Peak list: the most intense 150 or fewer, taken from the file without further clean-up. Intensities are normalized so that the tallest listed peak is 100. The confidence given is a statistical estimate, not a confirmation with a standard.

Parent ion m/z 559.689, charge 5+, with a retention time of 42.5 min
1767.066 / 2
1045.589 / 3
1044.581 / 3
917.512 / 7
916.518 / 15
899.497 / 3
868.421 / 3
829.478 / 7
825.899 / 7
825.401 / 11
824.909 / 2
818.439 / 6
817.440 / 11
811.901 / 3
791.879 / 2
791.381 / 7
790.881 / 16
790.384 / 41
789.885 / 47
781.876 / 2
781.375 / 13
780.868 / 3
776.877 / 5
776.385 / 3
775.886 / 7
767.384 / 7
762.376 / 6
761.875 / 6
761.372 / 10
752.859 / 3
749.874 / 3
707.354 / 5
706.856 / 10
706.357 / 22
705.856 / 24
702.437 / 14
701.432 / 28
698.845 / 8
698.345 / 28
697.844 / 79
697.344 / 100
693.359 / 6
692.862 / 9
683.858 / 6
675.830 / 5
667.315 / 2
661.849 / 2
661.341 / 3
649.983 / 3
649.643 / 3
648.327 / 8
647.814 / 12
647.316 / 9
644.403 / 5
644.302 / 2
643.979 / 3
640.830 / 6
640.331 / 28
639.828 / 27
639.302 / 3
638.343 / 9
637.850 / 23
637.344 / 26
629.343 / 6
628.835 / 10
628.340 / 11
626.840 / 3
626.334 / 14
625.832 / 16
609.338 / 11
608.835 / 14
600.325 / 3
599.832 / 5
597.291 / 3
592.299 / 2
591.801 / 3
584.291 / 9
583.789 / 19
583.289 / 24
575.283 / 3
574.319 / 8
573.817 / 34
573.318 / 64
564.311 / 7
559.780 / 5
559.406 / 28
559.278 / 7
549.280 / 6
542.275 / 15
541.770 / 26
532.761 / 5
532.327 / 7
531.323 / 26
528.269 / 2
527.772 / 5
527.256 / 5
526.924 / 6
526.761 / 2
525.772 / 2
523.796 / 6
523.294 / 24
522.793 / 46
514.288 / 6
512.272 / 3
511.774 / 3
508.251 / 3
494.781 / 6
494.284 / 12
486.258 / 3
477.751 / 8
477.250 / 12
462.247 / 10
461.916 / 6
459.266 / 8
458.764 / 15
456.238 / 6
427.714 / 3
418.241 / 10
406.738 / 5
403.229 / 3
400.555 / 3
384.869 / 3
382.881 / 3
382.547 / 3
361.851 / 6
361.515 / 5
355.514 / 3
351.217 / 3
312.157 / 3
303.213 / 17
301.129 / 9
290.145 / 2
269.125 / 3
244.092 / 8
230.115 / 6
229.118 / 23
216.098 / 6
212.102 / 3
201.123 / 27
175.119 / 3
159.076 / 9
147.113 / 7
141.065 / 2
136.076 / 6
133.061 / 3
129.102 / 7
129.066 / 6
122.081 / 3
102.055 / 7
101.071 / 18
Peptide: VEPDRRNQSPVDQGATGASQGLLDRK
Est. probability: 99%
Modified residues: none
Calculated mass: 2793.4118 Da
Bonds covered: 18 of 25
Taxon: Homo sapiens
Neutral mass: 2793.409 Da
Order taken from the database: V1-E2, P3-R5, R6-S9, P10-V11
Fragment annotation: 101.071 is imm Q; 102.055 is imm E; 129.066 is GA internal; 129.102 is y1-H2O; 141.065 is TG-H2O internal; 147.113 is y1; 159.076 is TG internal; 201.123 is a2; 212.102 is GAT-H2O internal; 216.098 is QS internal; 229.118 is b2; 230.115 is GAT internal; 244.092 is DQ internal; 290.145 is b5-H2O 2+; 303.213 is y2; 312.157 is PVD internal; 351.217 is y6 2+; 361.515 is b9 3+; 361.851 is b9 3+ isotope; 382.547 is y11 3+; 382.881 is y11 3+ isotope; 406.738 is y7-NH3 2+; 418.241 is y3; 458.764 is y8 2+; 459.266 is y8 2+ isotope; 494.284 is y9 2+; 494.781 is y9 2+ isotope; 522.793 is y10 2+; 523.294 is y10 2+ isotope; 523.796 is y10 2+ 2nd isotope; 526.924 is b14 3+; 527.256 is b14 3+ isotope; 531.323 is y4; 532.327 is y4 isotope; 532.761 is b9-H2O 2+; 541.770 is b9 2+; 542.275 is DRRN internal; 564.311 is y11-H2O 2+; 573.318 is y11 2+; 573.817 is y11 2+ isotope; 574.319 is y11 2+ 2nd isotope; 597.291 is b5; 599.832 is y12-H2O 2+; 600.325 is y12-NH3 2+; 608.835 is y12 2+; 609.338 is y12 2+ isotope; 628.340 is y13-H2O 2+; 637.344 is y13 2+; 637.850 is y13 2+ isotope; 639.828 is b11 2+; 640.331 is b11 2+ isotope; 640.830 is b11 2+ 2nd isotope; 644.403 is y5; 692.862 is y14-NH3 2+; 693.359 is y14-NH3 2+ isotope; 697.344 is b12 2+; 697.844 is b12 2+ isotope; 698.345 is b12 2+ 2nd isotope; 698.845 is b12 2+ 3rd isotope; 701.432 is y6; 702.437 is y6 isotope; 749.874 is y15-H2O 2+; 752.859 is b13-NH3 2+; 761.372 is b13 2+; 761.875 is b13 2+ isotope; 762.376 is b13 2+ 2nd isotope; 767.384 is PDRRNQ internal; 780.868 is b14-H2O 2+; 781.375 is b14-NH3 2+; 781.876 is b14-NH3 2+ isotope; 789.885 is b14 2+; 790.384 is b14 2+ isotope; 790.881 is b14 2+ 2nd isotope; 791.381 is b14 2+ 3rd isotope; 825.401 is b15 2+; 825.899 is b15 2+ isotope; 829.478 is y7; 899.497 is y8-NH3; 916.518 is y8; 1044.581 is y10; 1045.589 is y10 isotope

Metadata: organism=Homo sapiens. The sample: method: Q Exactive, LC-MS/MS. Acquired with HCD fragmentation.